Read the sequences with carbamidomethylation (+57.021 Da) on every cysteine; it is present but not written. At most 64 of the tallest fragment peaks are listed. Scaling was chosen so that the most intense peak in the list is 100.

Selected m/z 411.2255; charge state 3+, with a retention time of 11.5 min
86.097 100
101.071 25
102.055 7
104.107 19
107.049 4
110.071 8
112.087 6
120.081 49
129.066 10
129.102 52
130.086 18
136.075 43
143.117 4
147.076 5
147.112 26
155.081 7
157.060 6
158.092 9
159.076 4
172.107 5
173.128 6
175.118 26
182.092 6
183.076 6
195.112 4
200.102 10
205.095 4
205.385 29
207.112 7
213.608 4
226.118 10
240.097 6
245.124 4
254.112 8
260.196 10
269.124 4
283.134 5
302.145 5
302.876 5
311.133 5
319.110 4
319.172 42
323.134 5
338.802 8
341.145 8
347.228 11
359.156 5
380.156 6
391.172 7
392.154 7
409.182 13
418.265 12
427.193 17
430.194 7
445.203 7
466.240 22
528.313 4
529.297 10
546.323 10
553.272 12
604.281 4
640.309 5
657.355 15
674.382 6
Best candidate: QAASSLQQASLK
Conf.: secure
Elemental formula: C51H90N16O19 | Theoretical neutral mass: 1230.6568 Da | Error: -1.7 ppm | Backbone bonds with an ion: 8 of 11 | From protein: Stress-70 protein, mitochondrial (Hspa9, P38647) | Residues: 635-646 | Species: Mus musculus | Precursor neutral mass: 1230.655 Da | Residues whose order the peaks leave open: Q1-A2, A3-S5
Labelled peaks: Imm-L/I at 86.097; a1 at 101.071; y1-H2O at 129.102; y1-NH3 at 130.086; y1 at 147.112; a2 at 172.107; b2-H2O at 182.092; b2-NH3 at 183.076; b2 at 200.102; b3-NH3 at 254.112; y2 at 260.196; b4-NH3 at 341.145; y3 at 347.228; y4 at 418.265; b5-H2O at 427.193; b5 at 445.203; y5-H2O at 528.313; y5-NH3 at 529.297; y5 at 546.323; y6-NH3 at 657.355; y6 at 674.382

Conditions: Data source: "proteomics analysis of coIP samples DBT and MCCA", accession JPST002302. The biological source of the sample is Mus musculus. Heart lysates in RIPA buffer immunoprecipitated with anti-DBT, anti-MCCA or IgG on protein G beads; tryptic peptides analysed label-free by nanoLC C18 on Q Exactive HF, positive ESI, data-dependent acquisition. Experimental condition: treatment: anti-MCCA antibody pull-down. Digestion enzyme: trypsin. Which fragmentation method? HCD.